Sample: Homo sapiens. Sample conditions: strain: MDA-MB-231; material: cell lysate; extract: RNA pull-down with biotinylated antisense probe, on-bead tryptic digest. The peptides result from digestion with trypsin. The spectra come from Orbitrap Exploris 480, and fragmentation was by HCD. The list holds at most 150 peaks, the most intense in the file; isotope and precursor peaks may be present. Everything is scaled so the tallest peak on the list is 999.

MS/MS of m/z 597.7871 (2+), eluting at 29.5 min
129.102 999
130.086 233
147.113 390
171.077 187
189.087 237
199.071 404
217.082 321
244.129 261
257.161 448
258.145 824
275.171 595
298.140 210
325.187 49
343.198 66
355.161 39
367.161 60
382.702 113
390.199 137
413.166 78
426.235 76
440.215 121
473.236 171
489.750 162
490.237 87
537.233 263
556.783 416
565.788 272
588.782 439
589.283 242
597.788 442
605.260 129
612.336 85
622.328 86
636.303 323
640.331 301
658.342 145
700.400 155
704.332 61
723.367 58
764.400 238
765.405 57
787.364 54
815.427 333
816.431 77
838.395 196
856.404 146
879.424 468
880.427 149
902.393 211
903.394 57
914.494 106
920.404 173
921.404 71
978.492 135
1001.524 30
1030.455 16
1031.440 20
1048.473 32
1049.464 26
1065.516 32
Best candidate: ESVDKVM(+15.99)DQK
Reliability: confident
Theoretical neutral mass: 1193.5598 Da; Matched intensity: 87%; Cleavages seen: 9 of 9; Measured neutral mass: 1193.560 Da; Order not shown by the fragments: none
Marked peaks:
y1 147.113
y2 275.171
y3 390.199
y4 537.233
y5 636.303
y6 764.400
y6++ 382.702
y7 879.424
y7++ 440.215
y8 978.492
y8++ 489.750
y9 1065.516
b2 217.082
b6 658.342
b8 920.404
y1-H2O 129.102
y1-NH3 130.086
y2-H2O 257.161
y2-NH3 258.145
y4-CH4SO 473.236
y6-CH4SO 700.400
y7-CH4SO 815.427
y8-CH4SO 914.494
y9-CH4SO 1001.524
b2-H2O 199.071
b3-H2O 298.140
b4-H2O 413.166
b6-H2O 640.331
b7-H2O 787.364
b8-CH4SO 856.404
b8-H2O 902.393
b9-H2O 1030.455
b9-NH3 1031.440
a2 189.087
precursor-CH4SO++ 565.788
precursor-H2O++ 588.782
precursor++ 597.788
internal DK 244.129
internal VDK 343.198
precursor-H2O++ M+1 589.283
y6 M+1 765.405
y7-CH4SO M+1 816.431
y7 M+1 880.427
b8-H2O M+1 903.394
b8 M+1 921.404